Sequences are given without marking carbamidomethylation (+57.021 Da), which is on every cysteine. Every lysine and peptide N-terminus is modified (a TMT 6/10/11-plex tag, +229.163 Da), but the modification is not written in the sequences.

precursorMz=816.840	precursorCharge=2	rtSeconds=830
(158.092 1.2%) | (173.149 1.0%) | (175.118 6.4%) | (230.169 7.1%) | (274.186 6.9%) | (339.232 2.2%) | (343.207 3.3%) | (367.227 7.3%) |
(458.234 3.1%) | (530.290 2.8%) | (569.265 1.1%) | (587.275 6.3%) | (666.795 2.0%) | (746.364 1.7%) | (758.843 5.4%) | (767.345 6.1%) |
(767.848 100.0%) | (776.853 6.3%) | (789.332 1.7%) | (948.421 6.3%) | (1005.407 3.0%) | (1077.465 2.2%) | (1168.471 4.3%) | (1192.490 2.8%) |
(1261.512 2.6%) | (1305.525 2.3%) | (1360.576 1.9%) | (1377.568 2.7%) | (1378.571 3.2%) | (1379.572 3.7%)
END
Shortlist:
1. HYSESDEDS(+79.97)VR, probability 99%
Mods: phosphorylation on S9
Calculated mass: 1631.6668 Da
Intensity explained: 84%
From protein: Eukaryotic elongation factor 2 kinase (eef2k, E7F318)
Residues: 488-498
Taxon: Danio rerio
Residues the ladder does not order: S3-E4, S5-D6
Ion assignments: y1-17 at 158.092, y1 at 175.118, intact tag at 230.169, y2 at 274.186, a1 at 339.232, y3-98 at 343.207, b1 at 367.227, y4-98 at 458.234, b2 at 530.290, y5-98 at 587.275, b4 at 746.364, precursor-98^2 at 767.848, y7-98 at 789.332, b6 at 948.421, y9-98 at 1005.407, b7 at 1077.465, y10-98 at 1168.471, b8 at 1192.490, b9-98 at 1261.512, b10-98 at 1360.576

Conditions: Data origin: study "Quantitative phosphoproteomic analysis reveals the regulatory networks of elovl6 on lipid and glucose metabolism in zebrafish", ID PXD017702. Organism of origin: Danio rerio. Sample conditions: material: liver; extract: IMAC phosphopeptide enrichment; tmt mix: wild type and elovl6 knockout livers. The digest was prepared with trypsin. The instrument in this experiment was Q Exactive Plus; ions were fragmented by HCD.